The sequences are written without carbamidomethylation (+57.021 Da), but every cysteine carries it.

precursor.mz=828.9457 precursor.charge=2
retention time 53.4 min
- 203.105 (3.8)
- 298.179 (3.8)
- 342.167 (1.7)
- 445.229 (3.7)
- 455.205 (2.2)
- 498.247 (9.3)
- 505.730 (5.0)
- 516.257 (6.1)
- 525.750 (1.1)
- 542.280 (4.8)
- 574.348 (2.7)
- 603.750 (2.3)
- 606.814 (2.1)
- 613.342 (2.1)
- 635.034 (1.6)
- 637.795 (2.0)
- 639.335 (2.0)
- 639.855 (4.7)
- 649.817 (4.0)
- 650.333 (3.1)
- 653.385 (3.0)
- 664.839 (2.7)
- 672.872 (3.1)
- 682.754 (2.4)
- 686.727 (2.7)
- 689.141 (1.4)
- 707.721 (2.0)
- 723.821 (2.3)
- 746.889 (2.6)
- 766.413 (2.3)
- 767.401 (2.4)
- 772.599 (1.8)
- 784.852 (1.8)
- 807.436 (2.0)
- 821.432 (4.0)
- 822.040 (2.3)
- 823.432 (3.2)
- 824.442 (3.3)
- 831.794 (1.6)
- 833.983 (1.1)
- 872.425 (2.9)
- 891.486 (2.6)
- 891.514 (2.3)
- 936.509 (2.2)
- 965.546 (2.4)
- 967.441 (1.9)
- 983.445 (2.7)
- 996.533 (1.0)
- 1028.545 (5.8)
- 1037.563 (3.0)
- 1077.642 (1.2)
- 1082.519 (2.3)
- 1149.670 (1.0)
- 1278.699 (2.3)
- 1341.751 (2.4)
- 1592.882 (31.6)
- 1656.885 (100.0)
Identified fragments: 574.35: y5; 891.49: y8 +GLM(+15.99); 1028.55: y9 +H; 203.11: b2 +TT; 445.23: b4 +IE; 516.26: b5 +A; 766.41: b7 +IH; 823.43: b8 +G; 936.51: b9 +L; 542.28: b10^2 +M(+15.99); 649.82: b12^2 +SQ; 1077.64: y10-CH4SO; 298.18: b3-H2O; 498.25: b5-H2O; 746.89: b14-H2O^2; 1656.89: parent; 455.21: internal-HGLM(+15.99); 824.44: b8 isotope
Putative IDs:
* TTIEAIHGLM(+15.99)SQVIK | 0.99
Modified residues: oxidation on M10
Monoisotopic mass: 1655.8916 Da
Error: -8.9 ppm
Explained intensity: 58%
Cleavages seen: 9 of 14
From protein: COP9 signalosome complex subunit 5 (COPS5, F1MBP8)
Protein positions: 310-324
Organism: Bos taurus
Neutral mass: 1655.877 Da
Order not shown by the fragments: I3-E4, S11-Q12, V13-K15

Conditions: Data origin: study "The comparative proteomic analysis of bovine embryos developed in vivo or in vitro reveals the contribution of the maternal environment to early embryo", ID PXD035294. The biological material was derived from Bos taurus. Recorded for this sample: material: pool of 4 embryos; time: 4-6 cell stage. The proteins had been digested by trypsin. Instrument: timsTOF.